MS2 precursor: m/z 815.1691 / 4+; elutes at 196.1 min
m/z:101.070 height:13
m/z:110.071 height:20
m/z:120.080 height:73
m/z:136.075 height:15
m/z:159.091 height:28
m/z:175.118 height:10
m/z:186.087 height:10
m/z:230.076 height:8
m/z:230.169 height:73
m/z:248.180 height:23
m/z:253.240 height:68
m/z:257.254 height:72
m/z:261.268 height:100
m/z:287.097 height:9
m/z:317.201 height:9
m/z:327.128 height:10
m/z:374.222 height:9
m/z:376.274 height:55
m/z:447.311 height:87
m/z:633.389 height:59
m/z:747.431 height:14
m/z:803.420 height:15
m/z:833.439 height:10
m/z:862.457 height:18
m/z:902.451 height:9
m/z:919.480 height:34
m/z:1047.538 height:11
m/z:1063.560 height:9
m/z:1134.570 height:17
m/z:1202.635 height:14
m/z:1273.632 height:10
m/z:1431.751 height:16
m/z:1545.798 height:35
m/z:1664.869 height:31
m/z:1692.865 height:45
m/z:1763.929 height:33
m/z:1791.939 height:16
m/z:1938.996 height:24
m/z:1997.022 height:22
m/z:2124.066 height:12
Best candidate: (+229.16)-SGPFGQLFRPDNFVFGQSGAGN(+0.98)NWAK(+229.16) 45%; else (+229.16)-SGPFGQIFRPDNFVFGQSGAGN(+0.98)NWAK(+229.16) 45%; else (+229.16)-SGPFGQLFRPDNFVFGQSGAGNN(+0.98)WAK(+229.16) 5%
Precursor neutral mass: 3256.647 Da
What each peak is, assuming the first:
y1 +K(+229.16) 376.274
y2 +A 447.311
y3 +W 633.389
y4 +N 747.431
y5 +N(+0.98) 862.457
y6 +G 919.480
y8 +GA 1047.538
y9 +S 1134.570
b1 +(+229.16)-S 317.201
b2 +G 374.222
b6 803.420
b11 1431.751
b12 +N 1545.798
b13 +F 1692.865
b14 +V 1791.939
b15 +F 1938.996
b17 +GQ 2124.066
y6-NH3 902.451
a13 1664.869
a14 1763.929
internal GQ 186.087
internal DN 230.076
internal GN(+0.98)N 287.097
internal PDN 327.128
imm(Q) 101.070
imm(F) 120.080
imm(W) 159.091
intact tag 230.169

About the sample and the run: The sample was taken from Mytilus galloprovincialis. Sample conditions: run type: fraction series; material: gills; mixed conditions: control, solvent control (acetone) and TDCPP 10 µg/L at 7 and 28 days; extract: high pH reversed-phase peptide fraction; fraction: fraction 8. The proteins were cleaved with trypsin. Mass spectrometer: LTQ Orbitrap Elite.